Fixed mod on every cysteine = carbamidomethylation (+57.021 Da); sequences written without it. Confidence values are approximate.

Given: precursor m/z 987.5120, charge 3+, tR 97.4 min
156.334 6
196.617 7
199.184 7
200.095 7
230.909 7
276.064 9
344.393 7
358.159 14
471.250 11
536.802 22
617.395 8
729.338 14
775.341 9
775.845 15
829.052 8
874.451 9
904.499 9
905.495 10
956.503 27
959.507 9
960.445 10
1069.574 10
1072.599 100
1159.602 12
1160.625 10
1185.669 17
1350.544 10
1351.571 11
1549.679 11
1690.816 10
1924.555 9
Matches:
1. AKPYEGSILEADCDILIPAASEKQLTK (confidence 90%)
Mods: only the fixed ones
Monoisotopic mass: 2959.5212 Da
Error: -2.4 ppm
Protein's organism: Homo sapiens
Measured neutral mass: 2959.514 Da
Fragment ions: 276.064 internal DC, 471.250 b9-H2O++, 536.802 y10++, 617.395 y5+, 775.341 b14++, 775.845 b14++ 13C, 904.499 y8+, 905.495 y8+ 13C, 959.507 b9+, 1072.599 y10+, 1159.602 b11+, 1185.669 y11+, 1549.679 b14+

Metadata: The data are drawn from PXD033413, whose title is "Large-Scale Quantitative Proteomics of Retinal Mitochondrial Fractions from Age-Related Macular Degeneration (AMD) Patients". Origin (species): Homo sapiens. The digest was prepared with trypsin. Mass spectrometer: Orbitrap Fusion Lumos.